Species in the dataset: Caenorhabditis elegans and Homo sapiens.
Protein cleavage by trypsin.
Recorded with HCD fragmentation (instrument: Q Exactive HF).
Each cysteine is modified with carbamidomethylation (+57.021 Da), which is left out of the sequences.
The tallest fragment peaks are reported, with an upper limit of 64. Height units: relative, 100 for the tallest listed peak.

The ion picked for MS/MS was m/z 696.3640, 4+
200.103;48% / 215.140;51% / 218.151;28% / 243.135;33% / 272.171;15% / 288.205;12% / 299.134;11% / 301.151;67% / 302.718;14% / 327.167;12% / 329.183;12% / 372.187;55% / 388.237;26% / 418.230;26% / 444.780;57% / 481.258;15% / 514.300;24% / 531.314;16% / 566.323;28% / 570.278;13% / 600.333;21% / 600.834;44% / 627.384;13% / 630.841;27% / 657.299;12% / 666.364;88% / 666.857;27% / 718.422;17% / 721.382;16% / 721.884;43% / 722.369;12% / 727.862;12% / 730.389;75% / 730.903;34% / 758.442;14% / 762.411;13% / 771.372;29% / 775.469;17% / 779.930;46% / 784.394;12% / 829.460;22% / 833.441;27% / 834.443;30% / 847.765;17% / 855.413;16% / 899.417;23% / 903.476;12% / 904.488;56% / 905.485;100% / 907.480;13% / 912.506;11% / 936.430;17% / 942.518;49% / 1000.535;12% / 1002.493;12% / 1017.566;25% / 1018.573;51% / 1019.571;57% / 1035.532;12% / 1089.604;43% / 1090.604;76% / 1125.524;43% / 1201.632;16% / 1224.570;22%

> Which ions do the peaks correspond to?
* 272.171 = y2
* 775.469 = y6
* 388.237 = y6++
* 444.780 = y7++
* 566.323 = y9++
* 630.841 = y10++
* 666.364 = y11++
* 730.389 = y12++
* 779.930 = y13++
* 829.460 = y14++
* 942.518 = y16++
* 1035.532 = y18++
* 243.135 = b2
* 784.394 = b7
* 899.417 = b8
* 1125.524 = b10
* 1224.570 = b11
* 758.442 = y6-NH3
* 721.382 = y12-H2O++
* 721.884 = y12-NH3++
* 215.140 = a2

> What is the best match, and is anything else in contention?
LEYLGHADPEVVQAEQDIPIHRPR, 0.99

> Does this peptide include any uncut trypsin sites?
The peptide contains none.